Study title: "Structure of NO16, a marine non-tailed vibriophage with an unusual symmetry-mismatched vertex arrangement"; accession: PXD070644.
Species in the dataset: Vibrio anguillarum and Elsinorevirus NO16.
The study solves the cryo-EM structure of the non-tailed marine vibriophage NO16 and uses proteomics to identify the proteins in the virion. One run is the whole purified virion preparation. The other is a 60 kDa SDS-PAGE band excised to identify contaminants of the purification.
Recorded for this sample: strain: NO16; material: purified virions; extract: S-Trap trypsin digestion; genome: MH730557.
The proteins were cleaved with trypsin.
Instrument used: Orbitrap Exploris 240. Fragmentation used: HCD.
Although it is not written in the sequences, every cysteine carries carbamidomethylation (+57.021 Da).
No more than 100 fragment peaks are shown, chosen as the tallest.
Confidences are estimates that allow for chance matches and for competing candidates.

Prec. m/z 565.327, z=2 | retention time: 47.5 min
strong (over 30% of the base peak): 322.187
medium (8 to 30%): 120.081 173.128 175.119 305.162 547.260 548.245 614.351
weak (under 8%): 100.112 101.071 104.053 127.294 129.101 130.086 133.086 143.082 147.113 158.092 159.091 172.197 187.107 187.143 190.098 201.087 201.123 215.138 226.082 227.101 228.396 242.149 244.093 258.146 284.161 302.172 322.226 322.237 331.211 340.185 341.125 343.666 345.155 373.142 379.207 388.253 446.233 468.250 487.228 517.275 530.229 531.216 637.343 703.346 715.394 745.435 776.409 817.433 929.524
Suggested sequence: SITLTPEIQK
Conf.: 90%
Chemical formula: C50H88N12O17
Calculated mass: 1128.6390 Da
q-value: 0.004
Measured neutral mass: 1128.639 Da
Order taken from the database: S1-I2, P6-E7, I8-Q9
Marked peaks:
y1	147.113
y3	388.253
y5	614.351
y6	715.394
y8	929.524
b2	201.123
b3	302.172
y1-H2O	129.101
y1-NH3	130.086
y2-NH3	258.146
b3-H2O	284.161
a2	173.128
int PEI	340.185
Q immonium	101.071